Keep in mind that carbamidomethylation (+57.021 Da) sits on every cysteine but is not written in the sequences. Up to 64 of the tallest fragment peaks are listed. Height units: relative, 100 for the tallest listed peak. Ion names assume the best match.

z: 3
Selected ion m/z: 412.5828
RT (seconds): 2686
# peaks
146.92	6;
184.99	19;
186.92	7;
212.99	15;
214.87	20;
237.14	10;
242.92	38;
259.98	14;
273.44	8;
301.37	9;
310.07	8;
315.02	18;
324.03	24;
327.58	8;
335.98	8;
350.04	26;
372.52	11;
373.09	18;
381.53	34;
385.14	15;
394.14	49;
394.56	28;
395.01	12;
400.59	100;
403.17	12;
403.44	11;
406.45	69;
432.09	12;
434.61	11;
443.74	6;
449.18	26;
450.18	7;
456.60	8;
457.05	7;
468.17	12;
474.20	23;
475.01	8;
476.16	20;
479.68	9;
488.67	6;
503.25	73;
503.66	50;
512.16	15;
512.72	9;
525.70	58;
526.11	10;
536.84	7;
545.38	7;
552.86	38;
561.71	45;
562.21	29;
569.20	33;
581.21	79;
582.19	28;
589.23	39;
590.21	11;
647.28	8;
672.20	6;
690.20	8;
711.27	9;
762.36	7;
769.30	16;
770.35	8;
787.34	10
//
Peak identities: y1 (146.92), a2 (184.99), b2 (212.99), y2 (259.98), b5²⁺ (273.44), b6²⁺ (324.03), b3 (350.04), y3 (373.09), b7²⁺ (381.53), y7²⁺ (394.14), p-H2O³⁺ (406.45), b8²⁺ (432.09), y8²⁺ (443.74), b4 (449.18), b4 isotope (450.18), y4 (474.20), y4 isotope (475.01), b9-H2O²⁺ (479.68), b9²⁺ (488.67), y9²⁺ (512.16), b10²⁺ (545.38), y10²⁺ (561.71), y5 (589.23), y5 isotope (590.21), b6 (647.28), y6-H2O (672.20), y6 (690.20), b7 (762.36), y7 (787.34)
Best hit: IVHVPTDTLIK
Estimated confidence: 50%
Close rivals: LVHVPTDTLIK (confidence 50%)
Leucine and isoleucine cannot be told apart here.
Precursor neutral mass: 1234.727 Da

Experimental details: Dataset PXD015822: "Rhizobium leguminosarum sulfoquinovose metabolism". In terms of species, the sample is from Rhizobium cf. leguminosarum. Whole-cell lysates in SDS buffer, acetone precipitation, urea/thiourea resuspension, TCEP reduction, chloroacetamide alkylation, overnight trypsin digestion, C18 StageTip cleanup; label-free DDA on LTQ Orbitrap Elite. The sample: material: whole cell lysate; treatment: sulfoquinovose. Protein digestion was performed with trypsin. Acquisition: CID on LTQ Orbitrap Elite. Fragment masses are of low resolution, good to about 0.5 m/z.